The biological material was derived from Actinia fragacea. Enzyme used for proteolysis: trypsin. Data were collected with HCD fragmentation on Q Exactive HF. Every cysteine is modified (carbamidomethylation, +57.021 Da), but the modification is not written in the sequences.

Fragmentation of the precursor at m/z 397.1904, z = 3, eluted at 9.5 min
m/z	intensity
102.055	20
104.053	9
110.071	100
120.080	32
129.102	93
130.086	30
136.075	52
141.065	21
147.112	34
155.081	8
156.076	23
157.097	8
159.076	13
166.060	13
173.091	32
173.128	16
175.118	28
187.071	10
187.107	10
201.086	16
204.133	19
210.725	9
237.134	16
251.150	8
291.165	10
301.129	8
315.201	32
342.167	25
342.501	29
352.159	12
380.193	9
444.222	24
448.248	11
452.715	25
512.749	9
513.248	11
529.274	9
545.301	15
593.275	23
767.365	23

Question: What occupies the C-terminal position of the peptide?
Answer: Lysine, symbol K.

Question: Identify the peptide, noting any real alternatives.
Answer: ADVHFQNSSGK
Est. probability: 99%

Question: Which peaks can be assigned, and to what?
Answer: 147.11 y1; 204.13 y2; 291.17 y3; 767.37 y7; 452.72 y8(2+); 187.07 b2; 129.10 y1-H2O; 130.09 y1-NH3; 187.11 y2-NH3; 159.08 a2; 352.16 internal-DVH; 110.07 imm(H); 120.08 imm(F)

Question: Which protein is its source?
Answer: Fibronectin type 3 and ankyrin repeat domains protein 1-like (LOC116294808, A0A6P8HPM8, Actinia tenebrosa), residues 165 to 175.

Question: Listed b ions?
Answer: b2.

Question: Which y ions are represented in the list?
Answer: y1, y2, y3, y7 and y8.